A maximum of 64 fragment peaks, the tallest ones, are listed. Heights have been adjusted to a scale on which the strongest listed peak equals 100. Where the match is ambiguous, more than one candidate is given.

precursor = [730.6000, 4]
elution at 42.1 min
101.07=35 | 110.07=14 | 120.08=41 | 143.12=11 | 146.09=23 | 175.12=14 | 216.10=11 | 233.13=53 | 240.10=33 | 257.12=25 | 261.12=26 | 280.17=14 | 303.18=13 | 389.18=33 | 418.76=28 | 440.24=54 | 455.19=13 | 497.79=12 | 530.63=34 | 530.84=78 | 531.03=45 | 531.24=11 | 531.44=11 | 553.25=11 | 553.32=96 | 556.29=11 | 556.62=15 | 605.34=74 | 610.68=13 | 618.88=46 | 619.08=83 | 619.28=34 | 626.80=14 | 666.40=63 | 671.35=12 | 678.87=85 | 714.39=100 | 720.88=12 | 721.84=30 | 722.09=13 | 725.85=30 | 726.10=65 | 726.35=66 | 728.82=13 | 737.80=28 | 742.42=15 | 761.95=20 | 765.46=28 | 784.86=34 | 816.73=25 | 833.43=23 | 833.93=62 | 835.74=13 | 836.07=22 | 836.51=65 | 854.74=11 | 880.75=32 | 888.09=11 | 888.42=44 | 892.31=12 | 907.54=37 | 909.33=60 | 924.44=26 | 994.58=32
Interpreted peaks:
175.12  y1 +R
303.18  y2 +Q
440.24  y3 +H
553.32  y4 +L
666.40  y5 +I
836.51  y7 +GL
418.76  y7(2+)
907.54  y8 +A
994.58  y9 +S
497.79  y9(2+)
605.34  y11(2+) +SQ
678.87  y12(2+) +F
714.39  y13(2+) +A
726.10  precursor-H2O(4+)
726.35  precursor-NH3(4+)
216.10  int(SQ)
233.13  int(PY-CO)
261.12  int(PY)
389.18  int(PYQ)
101.07  imm Q
110.07  imm H
120.08  imm F
Interpretation: [+42.0106]-GEKPYQC[+57.0215]NQC[+57.0215]GKAFSQSAGLILHQR, probable
Formula: C124H195N39O39S2 | Precursor mass error: -7.1 ppm | Protein: Zinc finger protein with KRAB and SCAN domains 8 (ZKSCAN8, Q15776) | Observed mass: 2918.371 Da | Order taken from the database: G1-K12, S15-Q16, G19-L20

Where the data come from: This sample is of Homo sapiens origin. Conditions of this sample: strain: U2OS; material: cells; extract: SUMO-modified peptides enriched; method: Q Exactive HF, fractionated; fraction: fraction 5. Fragmentation technique: HCD.